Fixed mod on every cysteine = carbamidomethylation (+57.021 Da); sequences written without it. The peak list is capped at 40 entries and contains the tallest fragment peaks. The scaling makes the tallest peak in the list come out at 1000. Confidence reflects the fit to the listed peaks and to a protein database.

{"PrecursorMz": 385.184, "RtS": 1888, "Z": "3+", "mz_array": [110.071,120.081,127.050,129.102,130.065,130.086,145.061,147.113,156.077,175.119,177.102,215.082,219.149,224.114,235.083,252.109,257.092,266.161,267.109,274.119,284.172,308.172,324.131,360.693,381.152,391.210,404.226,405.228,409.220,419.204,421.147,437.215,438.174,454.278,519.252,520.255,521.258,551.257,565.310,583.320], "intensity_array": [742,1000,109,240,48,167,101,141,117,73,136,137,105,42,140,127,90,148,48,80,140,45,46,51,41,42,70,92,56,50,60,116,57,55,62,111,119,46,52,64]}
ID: DGFNHEGIHK (confident)
Modified residues: none | Molecular formula: C50H72N16O16 | Cleavages seen: 5 of 9 | Order not fixed by the main ion series: D1-N4, G7-I8
Matched peaks:
* 110.07 = imm. H
* 120.08 = imm. F
* 129.10 = y1-18
* 130.09 = y1-17
* 145.06 = a2
* 147.11 = y1
* 224.11 = int. NH-28
* 252.11 = int. NH
* 266.16 = y2-18
* 267.11 = int. HE
* 284.17 = y2
* 308.17 = int. GIH
* 324.13 = int. HEG
* 360.69 = y6(2+)
* 381.15 = int. NHE
* 437.22 = int. HEGI
* 438.17 = int. NHEG
* 454.28 = y4
* 565.31 = y5-18
* 583.32 = y5

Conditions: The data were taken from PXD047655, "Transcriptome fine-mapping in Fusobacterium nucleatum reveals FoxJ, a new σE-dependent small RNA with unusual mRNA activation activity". Organism: Fusobacterium nucleatum subsp. nucleatum ATCC 23726. Conditions of this sample: strain: ATCC 23726; material: cells; genome: NZ_CP028109.1. Protease used: trypsin. The measurements used Orbitrap Fusion as the mass spectrometer and HCD for fragmentation.